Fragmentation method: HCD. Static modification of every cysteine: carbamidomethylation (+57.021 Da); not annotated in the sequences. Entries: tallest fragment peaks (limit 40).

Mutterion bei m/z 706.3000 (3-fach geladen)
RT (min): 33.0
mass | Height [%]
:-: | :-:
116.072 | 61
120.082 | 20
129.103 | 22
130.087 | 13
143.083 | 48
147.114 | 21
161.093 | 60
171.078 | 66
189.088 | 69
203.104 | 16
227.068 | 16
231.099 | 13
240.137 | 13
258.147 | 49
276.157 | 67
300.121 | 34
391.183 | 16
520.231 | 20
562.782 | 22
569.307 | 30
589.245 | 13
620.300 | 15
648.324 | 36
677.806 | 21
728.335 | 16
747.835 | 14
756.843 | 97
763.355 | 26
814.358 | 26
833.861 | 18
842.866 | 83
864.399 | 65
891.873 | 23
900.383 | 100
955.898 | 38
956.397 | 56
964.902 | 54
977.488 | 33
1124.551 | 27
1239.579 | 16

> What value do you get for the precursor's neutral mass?
Multiplying (m/z − 1.00728) by 3 gives a neutral mass of 2115.878 Da.

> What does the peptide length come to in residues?
The peptide is 19 residues long.

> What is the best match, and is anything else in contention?
STEDGDGTDDFLTDKEDEK (confidence 99%)

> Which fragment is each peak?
{"147.114": "y1", "276.157": "y2", "391.183": "y3", "520.231": "y4", "648.324": "y5", "763.355": "y6", "864.399": "y7", "977.488": "y8", "1124.551": "y9", "562.782": "y9^2+", "1239.579": "y10", "620.300": "y10^2+", "677.806": "y11^2+", "728.335": "y12^2+", "756.843": "y13^2+", "814.358": "y14^2+", "842.866": "y15^2+", "900.383": "y16^2+", "964.902": "y17^2+", "189.088": "b2", "129.103": "y1-18", "130.087": "y1-17", "258.147": "y2-18", "747.835": "y13-18^2+", "833.861": "y15-18^2+", "891.873": "y16-17^2+", "955.898": "y17-18^2+", "956.397": "y17-17^2+", "171.078": "b2-18", "300.121": "b3-18", "161.093": "a2", "203.104": "internal TE-28", "231.099": "internal TE", "120.082": "imm(F)"}

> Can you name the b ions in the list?
b2.

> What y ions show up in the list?
y1, y2, y3, y4, y5, y6, y7, y8, y9, y10, y11, y12, y13, y14, y15, y16 and y17.

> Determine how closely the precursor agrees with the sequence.
Calculated m/z: 706.2941; error: +8.4 ppm.